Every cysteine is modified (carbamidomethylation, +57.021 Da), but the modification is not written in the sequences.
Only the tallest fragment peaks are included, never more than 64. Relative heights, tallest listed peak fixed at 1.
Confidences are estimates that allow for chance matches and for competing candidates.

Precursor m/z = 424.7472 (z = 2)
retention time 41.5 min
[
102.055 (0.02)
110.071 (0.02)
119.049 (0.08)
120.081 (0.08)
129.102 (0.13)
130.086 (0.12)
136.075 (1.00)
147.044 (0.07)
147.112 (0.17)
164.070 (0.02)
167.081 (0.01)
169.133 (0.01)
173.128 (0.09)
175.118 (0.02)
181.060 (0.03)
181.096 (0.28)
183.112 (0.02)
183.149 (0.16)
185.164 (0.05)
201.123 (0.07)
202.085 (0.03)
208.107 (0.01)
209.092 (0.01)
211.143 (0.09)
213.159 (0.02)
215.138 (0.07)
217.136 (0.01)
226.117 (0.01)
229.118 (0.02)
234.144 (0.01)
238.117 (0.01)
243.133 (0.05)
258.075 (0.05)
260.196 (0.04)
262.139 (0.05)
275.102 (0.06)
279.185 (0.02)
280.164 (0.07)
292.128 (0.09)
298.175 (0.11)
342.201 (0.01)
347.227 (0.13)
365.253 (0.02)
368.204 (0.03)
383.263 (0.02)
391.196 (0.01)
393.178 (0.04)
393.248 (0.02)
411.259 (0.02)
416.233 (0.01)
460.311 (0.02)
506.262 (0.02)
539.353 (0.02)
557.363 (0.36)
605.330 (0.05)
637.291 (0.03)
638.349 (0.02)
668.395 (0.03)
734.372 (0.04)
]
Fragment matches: {"129.102": "y(1)-H2O", "130.086": "y(1)-NH3", "136.075": "Y immonium", "147.112": "y(1)", "173.128": "IS-CO internal", "183.112": "IS-H2O internal", "183.149": "PI-CO internal", "201.123": "IS internal", "211.143": "PI internal", "226.117": "QP internal", "260.196": "y(2)", "275.102": "b(2)-NH3", "279.185": "y(5)^2", "280.164": "PIS-H2O internal", "292.128": "b(2)", "298.175": "PIS internal", "347.227": "y(3)", "411.259": "PISL internal", "416.233": "prec-NH3^2", "460.311": "y(4)", "539.353": "y(5)-H2O", "557.363": "y(5)", "668.395": "y(6)-NH3"}
Proposed peptide: YQPISLK
Confidence: 0.99
Intensity explained: 68%
Organism: Brugia malayi
Precursor neutral mass: 847.480 Da
Order not shown by the fragments: Y1-Q2

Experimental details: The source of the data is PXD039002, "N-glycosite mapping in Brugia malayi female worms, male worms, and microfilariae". Sample organism: Brugia malayi. Sample conditions: material: microfilariae; time: microfilariae; treatment: PNGase F deglycosylation in 18O water; extract: total tryptic peptides (no enrichment). Digested with trypsin. Spectra were recorded on Q Exactive using HCD fragmentation.